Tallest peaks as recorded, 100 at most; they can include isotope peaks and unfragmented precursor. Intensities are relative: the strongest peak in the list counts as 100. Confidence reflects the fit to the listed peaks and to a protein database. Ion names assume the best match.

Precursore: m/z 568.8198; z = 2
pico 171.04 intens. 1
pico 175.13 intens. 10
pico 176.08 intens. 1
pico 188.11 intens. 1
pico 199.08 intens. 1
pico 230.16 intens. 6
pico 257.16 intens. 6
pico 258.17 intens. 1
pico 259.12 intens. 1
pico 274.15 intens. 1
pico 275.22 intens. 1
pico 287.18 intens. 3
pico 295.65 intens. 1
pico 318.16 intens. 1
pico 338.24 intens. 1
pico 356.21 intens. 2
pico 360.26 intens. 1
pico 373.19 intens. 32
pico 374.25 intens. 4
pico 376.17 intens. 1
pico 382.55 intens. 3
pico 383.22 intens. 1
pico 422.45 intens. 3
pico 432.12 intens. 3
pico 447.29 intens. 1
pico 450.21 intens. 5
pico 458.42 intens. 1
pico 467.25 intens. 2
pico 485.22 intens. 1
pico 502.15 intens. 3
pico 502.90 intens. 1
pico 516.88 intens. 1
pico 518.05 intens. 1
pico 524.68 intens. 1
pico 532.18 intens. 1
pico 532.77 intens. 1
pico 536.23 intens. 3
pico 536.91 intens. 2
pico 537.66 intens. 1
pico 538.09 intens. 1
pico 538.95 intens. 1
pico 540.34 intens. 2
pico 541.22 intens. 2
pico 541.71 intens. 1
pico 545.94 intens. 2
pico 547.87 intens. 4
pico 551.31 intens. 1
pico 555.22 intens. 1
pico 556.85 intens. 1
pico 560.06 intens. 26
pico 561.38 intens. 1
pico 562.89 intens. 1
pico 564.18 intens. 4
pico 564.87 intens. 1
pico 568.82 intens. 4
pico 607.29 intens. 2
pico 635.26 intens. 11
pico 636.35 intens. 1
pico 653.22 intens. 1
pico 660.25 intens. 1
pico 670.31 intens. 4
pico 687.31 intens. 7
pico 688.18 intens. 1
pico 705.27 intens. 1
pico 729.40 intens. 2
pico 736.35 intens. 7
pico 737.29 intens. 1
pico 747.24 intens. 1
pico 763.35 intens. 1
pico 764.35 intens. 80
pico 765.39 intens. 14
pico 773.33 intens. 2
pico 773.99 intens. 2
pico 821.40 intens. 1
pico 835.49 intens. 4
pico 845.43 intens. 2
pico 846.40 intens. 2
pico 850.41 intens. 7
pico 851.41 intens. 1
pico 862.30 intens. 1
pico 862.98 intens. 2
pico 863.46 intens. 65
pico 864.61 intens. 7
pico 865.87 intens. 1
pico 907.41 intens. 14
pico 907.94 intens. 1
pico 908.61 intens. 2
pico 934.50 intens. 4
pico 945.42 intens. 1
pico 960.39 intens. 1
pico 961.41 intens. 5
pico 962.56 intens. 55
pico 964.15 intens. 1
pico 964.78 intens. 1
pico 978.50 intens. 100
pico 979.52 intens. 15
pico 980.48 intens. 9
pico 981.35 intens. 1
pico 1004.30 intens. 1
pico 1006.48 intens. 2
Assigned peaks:
m/z 764.35: b5
m/z 863.46: b6
m/z 962.56: b7
m/z 373.19: y3
m/z 560.06: precursor-H2O^2
m/z 765.39: b5 iso1
m/z 635.26: b4
m/z 175.13: y1
m/z 864.61: b6 iso1
m/z 736.35: a5
m/z 850.41: y7
m/z 687.31: y6
m/z 257.16: y2-NH3
m/z 450.21: b2
m/z 564.18: b3
m/z 934.50: a7
m/z 374.25: y3 iso1
m/z 670.31: y6-NH3
m/z 835.49: a6
m/z 287.18: b1
m/z 536.23: a3
m/z 432.12: b2-H2O
m/z 502.15: y4
m/z 356.21: y3-NH3
m/z 607.29: a4
m/z 688.18: y6 iso1
m/z 851.41: y7 iso1
m/z 636.35: b4 iso1
Peptide matches:
* [TMT6plex]-GYNAEVVR, probability 99%
Precursor mass error: +5.4 ppm
Share of listed intensity explained: 61%
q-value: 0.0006
Organism: Escherichia coli
Neutral mass: 1135.625 Da

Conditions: The biological material was derived from Escherichia coli. Sample details: strain: DH5-alpha; material: cell lysate digest; medium: LB broth. Enzymatic digestion was performed using trypsin. The instrument in this experiment was Orbitrap Fusion; ions were fragmented by CID. Low-resolution MS/MS; allow 0.5 m/z on fragment masses.